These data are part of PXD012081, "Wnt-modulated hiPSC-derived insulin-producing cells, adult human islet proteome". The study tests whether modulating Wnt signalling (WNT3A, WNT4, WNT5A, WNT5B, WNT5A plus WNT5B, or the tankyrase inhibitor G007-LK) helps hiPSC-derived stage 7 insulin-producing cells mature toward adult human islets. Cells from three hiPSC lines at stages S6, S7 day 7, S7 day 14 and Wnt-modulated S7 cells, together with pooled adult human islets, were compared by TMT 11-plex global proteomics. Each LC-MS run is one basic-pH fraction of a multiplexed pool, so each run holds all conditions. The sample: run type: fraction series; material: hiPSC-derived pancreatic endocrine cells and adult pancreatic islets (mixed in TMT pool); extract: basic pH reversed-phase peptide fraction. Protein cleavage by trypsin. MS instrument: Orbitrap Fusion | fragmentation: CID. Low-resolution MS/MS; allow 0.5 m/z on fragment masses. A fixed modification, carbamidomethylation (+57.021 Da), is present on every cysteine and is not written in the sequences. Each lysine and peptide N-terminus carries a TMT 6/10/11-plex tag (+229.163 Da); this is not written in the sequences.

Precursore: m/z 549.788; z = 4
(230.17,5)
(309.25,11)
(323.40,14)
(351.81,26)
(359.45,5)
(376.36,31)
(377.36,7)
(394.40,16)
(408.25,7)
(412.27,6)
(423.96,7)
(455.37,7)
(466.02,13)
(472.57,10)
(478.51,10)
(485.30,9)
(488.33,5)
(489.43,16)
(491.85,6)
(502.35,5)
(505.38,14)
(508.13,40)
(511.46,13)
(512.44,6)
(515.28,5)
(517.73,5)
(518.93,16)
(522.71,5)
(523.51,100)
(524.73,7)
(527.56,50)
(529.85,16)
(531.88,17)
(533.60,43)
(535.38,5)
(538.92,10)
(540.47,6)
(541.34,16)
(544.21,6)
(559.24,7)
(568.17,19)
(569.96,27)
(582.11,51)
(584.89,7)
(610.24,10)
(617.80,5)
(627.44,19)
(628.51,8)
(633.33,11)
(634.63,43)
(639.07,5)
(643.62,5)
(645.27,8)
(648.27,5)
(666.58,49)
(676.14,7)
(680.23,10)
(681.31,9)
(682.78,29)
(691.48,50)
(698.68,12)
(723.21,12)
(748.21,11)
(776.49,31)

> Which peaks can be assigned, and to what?
323.40 b3^2+, 351.81 b4^2+, 472.57 b6^2+, 508.13 b2, 529.85 b7^2+, 569.96 y7^2+, 627.44 y8^2+ or b3-18, 645.27 b3, 691.48 y9^2+, 748.21 y10^2+, 776.49 y11^2+

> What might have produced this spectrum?
MFHGIQDYEENKAR
Confidence: 99%

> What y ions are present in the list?
y7, y9, y10 and y11.

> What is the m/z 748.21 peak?
m/z: 748.21 | Ion: y10^2+ | Description: the last 10 residues (IQDYEENKAR), charge 2+

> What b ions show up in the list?
b2, b3, b4, b6 and b7.